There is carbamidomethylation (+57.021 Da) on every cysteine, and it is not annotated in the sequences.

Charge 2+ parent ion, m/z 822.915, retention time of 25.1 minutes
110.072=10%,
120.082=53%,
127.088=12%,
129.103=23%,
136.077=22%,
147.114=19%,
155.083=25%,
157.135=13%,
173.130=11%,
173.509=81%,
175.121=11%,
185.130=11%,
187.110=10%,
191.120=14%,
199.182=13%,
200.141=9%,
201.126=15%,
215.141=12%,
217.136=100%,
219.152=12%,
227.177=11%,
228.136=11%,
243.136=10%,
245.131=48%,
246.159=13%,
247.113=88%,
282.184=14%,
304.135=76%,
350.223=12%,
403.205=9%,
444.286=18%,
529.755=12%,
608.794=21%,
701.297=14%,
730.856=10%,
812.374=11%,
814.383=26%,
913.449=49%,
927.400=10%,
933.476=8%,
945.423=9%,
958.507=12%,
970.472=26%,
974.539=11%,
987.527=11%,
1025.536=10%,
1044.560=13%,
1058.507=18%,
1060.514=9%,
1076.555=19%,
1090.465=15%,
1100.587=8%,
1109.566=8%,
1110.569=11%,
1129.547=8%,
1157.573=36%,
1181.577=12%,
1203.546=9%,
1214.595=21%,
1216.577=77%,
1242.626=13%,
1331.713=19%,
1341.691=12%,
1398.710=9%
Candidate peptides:
* LAPFPTSDHYLVGPM (99%)
Mods: none
Molecular formula: C77H113N17O21S
Calculated mass: 1643.8018 Da
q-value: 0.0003
Organism: Saccharomyces cerevisiae
Observed mass: 1643.815 Da
Peptide ends: one end was not made by the enzyme
Assigned peaks:
110.072	imm. H
120.082	imm. F
136.077	imm. Y
157.135	a2
185.130	b2
247.113	y2
282.184	b3
304.135	y3
403.205	y4
608.794	y11^2
701.297	internal-PTSDHY
730.856	y13^2
1129.547	b10
1216.577	y11
1242.626	b11
1341.691	b12
1398.710	b13

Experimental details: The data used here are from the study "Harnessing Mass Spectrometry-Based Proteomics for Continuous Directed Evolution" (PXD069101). Species sampled: Saccharomyces cerevisiae. The sample: method: nano C18 LC, Orbitrap Fusion DDA, label-free. Protein cleavage by trypsin. Fragmentation by HCD.